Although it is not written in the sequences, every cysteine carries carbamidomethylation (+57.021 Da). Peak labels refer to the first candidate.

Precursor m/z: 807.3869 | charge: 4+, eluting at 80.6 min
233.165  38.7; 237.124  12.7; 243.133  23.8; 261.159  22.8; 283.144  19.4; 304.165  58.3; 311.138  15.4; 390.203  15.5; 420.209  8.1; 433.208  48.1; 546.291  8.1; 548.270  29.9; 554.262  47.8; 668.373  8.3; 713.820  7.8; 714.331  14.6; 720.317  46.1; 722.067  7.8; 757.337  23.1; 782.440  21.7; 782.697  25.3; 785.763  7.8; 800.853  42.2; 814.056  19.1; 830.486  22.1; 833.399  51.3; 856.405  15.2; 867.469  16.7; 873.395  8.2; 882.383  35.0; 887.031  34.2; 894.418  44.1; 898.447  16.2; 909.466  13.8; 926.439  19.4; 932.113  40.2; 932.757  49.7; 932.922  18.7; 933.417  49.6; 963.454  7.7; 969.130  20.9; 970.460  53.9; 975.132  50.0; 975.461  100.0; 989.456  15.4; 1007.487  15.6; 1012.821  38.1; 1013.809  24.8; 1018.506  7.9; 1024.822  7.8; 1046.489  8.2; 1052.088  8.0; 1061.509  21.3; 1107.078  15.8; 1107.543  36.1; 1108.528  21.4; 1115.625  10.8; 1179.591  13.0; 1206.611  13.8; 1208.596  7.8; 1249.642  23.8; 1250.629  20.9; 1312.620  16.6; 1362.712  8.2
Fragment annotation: y4 at 420.209, y5 at 548.270, y7 at 720.317, y8 at 833.399, y9 at 970.460, y10^2+ at 554.262, y13^2+ at 713.820, y14^2+ at 757.337, y15^2+ at 800.853, y16^2+ at 882.383, y18^2+ at 989.456, y23^3+ at 856.405, y24^3+ at 894.418, y25^3+ at 932.113, y26^3+ at 975.132, y27^3+ at 1012.821, b2 at 304.165, b3 at 433.208, b4 at 546.291, b10 at 1249.642, b11 at 1362.712, internal LE at 243.133, y26^3+ isotope at 975.461
Leading candidate: [Carbamyl]-FLELNQYRAALTYSSGFDHHLGDQSGEK, 99%
Mods: carbamylation on the N-terminus; Calculated monoisotopic mass: 3225.5116 Da; Error: +2.1 ppm; Share of listed intensity explained: 52%; Species: Homo sapiens

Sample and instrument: This sample is of Homo sapiens origin. Proteins were subjected to digestion with trypsin. Acquired with HCD fragmentation.